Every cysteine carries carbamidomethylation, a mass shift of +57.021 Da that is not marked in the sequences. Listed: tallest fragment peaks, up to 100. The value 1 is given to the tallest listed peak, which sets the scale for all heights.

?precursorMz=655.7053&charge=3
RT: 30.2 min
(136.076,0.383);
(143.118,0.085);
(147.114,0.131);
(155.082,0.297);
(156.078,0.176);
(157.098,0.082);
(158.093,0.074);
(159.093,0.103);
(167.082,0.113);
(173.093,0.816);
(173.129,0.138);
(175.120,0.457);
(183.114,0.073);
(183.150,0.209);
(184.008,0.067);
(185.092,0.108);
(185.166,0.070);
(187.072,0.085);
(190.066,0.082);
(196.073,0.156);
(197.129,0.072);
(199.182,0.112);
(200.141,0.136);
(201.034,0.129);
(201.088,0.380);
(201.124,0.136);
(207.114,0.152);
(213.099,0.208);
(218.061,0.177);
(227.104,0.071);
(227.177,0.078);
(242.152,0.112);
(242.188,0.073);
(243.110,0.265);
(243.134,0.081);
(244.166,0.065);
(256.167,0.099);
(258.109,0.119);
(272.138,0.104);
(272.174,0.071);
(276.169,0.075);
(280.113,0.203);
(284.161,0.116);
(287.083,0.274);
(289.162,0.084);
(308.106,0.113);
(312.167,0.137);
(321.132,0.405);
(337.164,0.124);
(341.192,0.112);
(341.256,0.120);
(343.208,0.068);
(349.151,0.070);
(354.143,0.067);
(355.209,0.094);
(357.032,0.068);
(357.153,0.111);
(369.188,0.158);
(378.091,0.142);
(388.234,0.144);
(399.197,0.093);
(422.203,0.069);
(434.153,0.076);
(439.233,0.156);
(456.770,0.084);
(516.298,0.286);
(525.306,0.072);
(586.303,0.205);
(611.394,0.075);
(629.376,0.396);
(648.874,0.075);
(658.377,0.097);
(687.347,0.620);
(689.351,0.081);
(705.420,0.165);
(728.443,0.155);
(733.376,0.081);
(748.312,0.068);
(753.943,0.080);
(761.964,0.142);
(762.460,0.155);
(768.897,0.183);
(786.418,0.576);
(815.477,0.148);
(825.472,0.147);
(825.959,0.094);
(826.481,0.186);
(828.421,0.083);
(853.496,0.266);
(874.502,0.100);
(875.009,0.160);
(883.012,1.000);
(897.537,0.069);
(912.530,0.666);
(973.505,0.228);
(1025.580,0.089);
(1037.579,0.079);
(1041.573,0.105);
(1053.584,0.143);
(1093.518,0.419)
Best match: AEGGQILRVEPSVLQVNR - 0.99
Modified residues: none
Formula: C84H145N27O27
Monoisotopic mass: 1964.0803 Da
Matched intensity: 39%
Neutral mass: 1964.094 Da
Assigned peaks: 158.09: y1-NH3 | 173.09: a2 | 175.12: y1 | 201.09: b2 | 243.11: internal GGQ | 258.11: b3 | 272.14: y2-NH3 | 284.16: internal PSV | 289.16: y2 | 388.23: y3 | 456.77: y8(2+) | 516.30: y4 | 525.31: internal PSVLQ | 629.38: y5 | 648.87: y11(2+) | 705.42: y12(2+) | 728.44: y6 | 761.96: y13(2+) | 762.46: y13(2+) M+1 | 815.48: y7 | 825.47: b8 | 874.50: y16-NH3(2+) | 875.01: y16-NH3(2+) M+1 | 883.01: y16(2+) | 912.53: y8 | 1025.58: a10 | 1041.57: y9 | 1053.58: b10

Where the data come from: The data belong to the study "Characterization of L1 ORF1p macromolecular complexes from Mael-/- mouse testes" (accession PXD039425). The analysed material came from Mus musculus. Recorded for this sample: strain: C57BL/6; material: testis extract; genotype: Mael knockout; time: 3 months of age; treatment: anti-ORF1p immunoprecipitation; rnase treatment: none. Protease: trypsin. How were the spectra acquired? On Q Exactive, using HCD.